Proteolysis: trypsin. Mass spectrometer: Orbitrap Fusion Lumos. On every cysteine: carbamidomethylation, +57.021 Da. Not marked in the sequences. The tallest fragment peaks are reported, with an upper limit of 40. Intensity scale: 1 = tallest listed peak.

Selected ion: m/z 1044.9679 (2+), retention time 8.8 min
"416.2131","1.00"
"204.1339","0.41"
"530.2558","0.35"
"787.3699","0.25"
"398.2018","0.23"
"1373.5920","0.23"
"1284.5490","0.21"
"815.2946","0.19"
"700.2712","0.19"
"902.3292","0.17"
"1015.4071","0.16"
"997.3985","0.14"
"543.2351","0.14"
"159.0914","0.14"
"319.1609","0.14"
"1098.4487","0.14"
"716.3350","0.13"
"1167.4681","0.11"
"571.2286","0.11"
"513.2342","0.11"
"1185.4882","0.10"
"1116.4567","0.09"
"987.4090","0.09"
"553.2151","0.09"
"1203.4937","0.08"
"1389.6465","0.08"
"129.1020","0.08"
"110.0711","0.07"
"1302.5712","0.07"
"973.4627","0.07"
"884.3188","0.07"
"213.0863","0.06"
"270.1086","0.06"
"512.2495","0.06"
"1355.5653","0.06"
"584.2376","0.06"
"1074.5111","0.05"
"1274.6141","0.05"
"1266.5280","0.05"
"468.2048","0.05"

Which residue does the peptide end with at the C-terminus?
The residue is lysine (K).

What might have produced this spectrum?
MSQSHEDSLTSVAWNPDGK (near certain)

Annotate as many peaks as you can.
110.0711 H immonium, 129.1020 y1-H2O, 159.0914 W immonium, 204.1339 y2, 213.0863 internal PD, 270.1086 internal PDG, 319.1609 y3, 398.2018 y4-H2O, 416.2131 y4, 512.2495 y5-H2O, 513.2342 y5-NH3, 530.2558 y5, 543.2351 a5, 553.2151 b5-H2O, 571.2286 b5, 700.2712 b6, 716.3350 y6, 787.3699 y7, 815.2946 b7, 884.3188 b8-H2O, 902.3292 b8, 973.4627 y9, 997.3985 b9-H2O, 1015.4071 b9, 1074.5111 y10, 1098.4487 b10-H2O, 1116.4567 b10, 1185.4882 b11-H2O, 1203.4937 b11, 1284.5490 b12-H2O, 1302.5712 b12, 1373.5920 b13, 1389.6465 y13

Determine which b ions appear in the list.
b5, b6, b7, b8, b9, b10, b11, b12 and b13.

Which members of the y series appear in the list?
y2, y3, y4, y5, y6, y7, y9, y10 and y13.